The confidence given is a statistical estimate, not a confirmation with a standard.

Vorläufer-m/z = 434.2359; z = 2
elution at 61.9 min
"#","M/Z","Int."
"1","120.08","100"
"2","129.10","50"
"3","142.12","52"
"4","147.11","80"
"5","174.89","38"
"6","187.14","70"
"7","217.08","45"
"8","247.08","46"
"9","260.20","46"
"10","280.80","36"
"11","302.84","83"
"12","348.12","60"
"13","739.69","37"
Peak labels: 147.11 is y1; 260.20 is y2; 217.08 is b2; 129.10 is y1-18; 120.08 is imm. F
Candidates, best first: {"ESLMFIK": 0.90}
Mods: none | Formula: C40H66N8O11S | Explained intensity: 43% | Bond coverage: 3 of 6 | From protein: RNA exonuclease 3 (CAALFM_C107090CA, Q5AAW5) | Protein positions: 696-702 | Protein's organism: Candida albicans | Observed mass: 866.457 Da

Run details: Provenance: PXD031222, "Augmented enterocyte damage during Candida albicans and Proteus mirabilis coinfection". Organisms in this study: Candida albicans and Proteus mirabilis HI4320. Conditions of this sample: strain: HI4320; medium: KBM cell culture medium; treatment: none (unconditioned medium); time: 5 h. The digesting enzyme was trypsin. The measurements were made on Q Exactive HF.